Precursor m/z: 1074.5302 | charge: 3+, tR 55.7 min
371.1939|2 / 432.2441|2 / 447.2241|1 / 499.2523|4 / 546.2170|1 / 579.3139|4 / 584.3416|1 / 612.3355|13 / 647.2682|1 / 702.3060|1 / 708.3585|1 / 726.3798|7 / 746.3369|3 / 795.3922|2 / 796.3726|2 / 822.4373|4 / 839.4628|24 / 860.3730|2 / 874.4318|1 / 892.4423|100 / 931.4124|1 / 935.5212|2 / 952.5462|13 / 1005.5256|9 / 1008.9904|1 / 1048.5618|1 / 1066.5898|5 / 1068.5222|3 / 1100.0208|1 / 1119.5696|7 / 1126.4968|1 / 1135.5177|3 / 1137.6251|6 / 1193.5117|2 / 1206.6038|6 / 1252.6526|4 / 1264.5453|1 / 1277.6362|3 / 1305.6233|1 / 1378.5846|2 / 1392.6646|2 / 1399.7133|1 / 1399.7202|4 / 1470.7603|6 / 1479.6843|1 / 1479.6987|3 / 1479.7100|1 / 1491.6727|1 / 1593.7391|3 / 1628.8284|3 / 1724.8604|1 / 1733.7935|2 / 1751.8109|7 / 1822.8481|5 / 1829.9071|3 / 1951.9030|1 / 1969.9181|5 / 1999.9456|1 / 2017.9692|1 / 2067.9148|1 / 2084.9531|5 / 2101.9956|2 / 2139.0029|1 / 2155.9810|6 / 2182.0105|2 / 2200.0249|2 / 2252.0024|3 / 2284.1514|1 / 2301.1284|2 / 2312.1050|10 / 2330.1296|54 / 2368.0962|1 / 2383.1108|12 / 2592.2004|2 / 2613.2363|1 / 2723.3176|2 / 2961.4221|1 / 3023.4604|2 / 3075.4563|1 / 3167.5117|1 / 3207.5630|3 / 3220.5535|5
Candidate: IEQQINILNADFAGTNSDASNIPSEFDAVK, 99%
PTMs: none
Chemical formula: C139H217N37O51
Precursor error: +5.1 ppm
Bond coverage: 24 of 29
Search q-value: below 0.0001
Order taken from the database: I1-Q3, G14-T15, D27-V29
Fragment ions: 892.4423 -> y(8), 2330.1296 -> b(22), 839.4628 -> b(7), 952.5462 -> b(8), 612.3355 -> b(5), 2383.1108 -> y(23), 2312.1050 -> b(22)-H2O, 1005.5256 -> y(9), 1751.8109 -> y(17), 726.3798 -> b(6), 1119.5696 -> y(10), 1206.6038 -> y(11), 1137.6251 -> b(10), 1470.7603 -> b(13), 2155.9810 -> y(21), 2084.9531 -> y(20), 1066.5898 -> b(9), 1822.8481 -> y(18), 1969.9181 -> y(19), 1399.7202 -> b(12), 499.2523 -> b(4), 579.3139 -> y(5), 1252.6526 -> b(11), 822.4373 -> b(7)-NH3, 1829.9071 -> b(17), 1135.5177 -> y(22)++, 1277.6362 -> y(12), 1479.6987 -> y(14), 1628.8284 -> b(15), 2252.0024 -> y(22)-H2O, 1593.7391 -> y(15), 1068.5222 -> prec-H2O+++, 432.2441 -> y(4), 935.5212 -> b(8)-NH3, 2200.0249 -> b(21)-NH3, 1392.6646 -> y(13), 1733.7935 -> y(17)-H2O, 795.3922 -> y(7), 2723.3176 -> y(26), 371.1939 -> b(3), 1305.6233 -> y(25)++, 2961.4221 -> y(28)-H2O, 3075.4563 -> b(29), 647.2682 -> int. PSEFDA, 584.3416 -> a(5), 708.3585 -> y(6), 874.4318 -> y(8)-H2O, 1951.9030 -> y(19)-H2O, 1724.8604 -> b(16)-H2O, 2067.9148 -> y(20)-NH3

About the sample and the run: Sampled organism(s): Chryseobacterium nematophagum. The sample: material: culture supernatant (secreted proteins); genotype: wild type; time: overnight culture; extract: TCA precipitation. The protease used was trypsin. Mass spectrometer: timsTOF HT.